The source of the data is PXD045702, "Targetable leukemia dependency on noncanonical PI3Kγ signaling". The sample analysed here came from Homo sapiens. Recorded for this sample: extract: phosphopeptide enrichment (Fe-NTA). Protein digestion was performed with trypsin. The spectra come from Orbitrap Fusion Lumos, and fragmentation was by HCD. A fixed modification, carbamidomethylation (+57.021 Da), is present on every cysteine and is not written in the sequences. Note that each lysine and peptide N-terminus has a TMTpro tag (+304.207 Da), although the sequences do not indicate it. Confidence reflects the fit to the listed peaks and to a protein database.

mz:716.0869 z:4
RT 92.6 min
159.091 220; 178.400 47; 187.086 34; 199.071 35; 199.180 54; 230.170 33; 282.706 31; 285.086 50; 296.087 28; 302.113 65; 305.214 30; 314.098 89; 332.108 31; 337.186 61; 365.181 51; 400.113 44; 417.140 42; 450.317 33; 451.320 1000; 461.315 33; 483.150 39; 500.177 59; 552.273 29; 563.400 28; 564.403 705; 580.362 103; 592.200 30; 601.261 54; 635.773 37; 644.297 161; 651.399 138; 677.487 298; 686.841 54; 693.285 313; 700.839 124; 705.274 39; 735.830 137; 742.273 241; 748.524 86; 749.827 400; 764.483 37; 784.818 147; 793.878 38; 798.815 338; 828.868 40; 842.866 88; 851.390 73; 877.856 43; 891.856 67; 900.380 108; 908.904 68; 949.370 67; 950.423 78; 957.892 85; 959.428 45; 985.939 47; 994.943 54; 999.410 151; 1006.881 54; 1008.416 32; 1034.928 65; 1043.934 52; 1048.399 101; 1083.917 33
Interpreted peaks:
| m/z | ion |
|---|---|
| 451.320 | y1 |
| 564.403 | y2 |
| 282.706 | y2++ |
| 677.487 | y3 |
| 748.524 | y4 |
| 461.315 | b1 |
| 601.261 | b8++ |
| 742.273 | b10++ |
| 798.815 | b11++ |
| 891.856 | b12++ |
| 949.370 | b13++ |
| 1006.881 | b14++ |
| 552.273 | b8-H3PO4++ |
| 635.773 | b9-H3PO4++ |
| 693.285 | b10-H3PO4++ |
| 749.827 | b11-H3PO4++ |
| 842.866 | b12-H3PO4++ |
| 900.380 | b13-H3PO4++ |
| 957.892 | b14-H3PO4++ |
| 1008.416 | b15-H3PO4++ |
| 1048.399 | b15-H2O++ |
| 1043.934 | b16-H3PO4++ |
| 1083.917 | b16-H2O++ |
| 302.113 | int(WD) |
| 314.098 | int(DDT-H2O) |
| 332.108 | int(DDT) |
| 417.140 | int(WDD) |
| 159.091 | immonium W |
| 305.214 | cleaved tag |
Peptide: RGTGQS(ph)DDS(ph)DIWDDTALIK (high, 85%); alternatively RGT(ph)GQSDDS(ph)DIWDDTALIK (very low, 15%)
Modifications: phosphorylation on S6 and phosphorylation on S9; Molecular formula: C103[13C]14H189N27[15N]4O47P2; Theoretical neutral mass: 2860.3178 Da; Precursor mass error: +0.2 ppm; Bonds covered: 11 of 18; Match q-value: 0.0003; From protein: Survival motor neuron protein (SMN1, Q16637); Location: 23-41; Protein's organism: Homo sapiens; Order taken from the database: G2-D8, S9-D10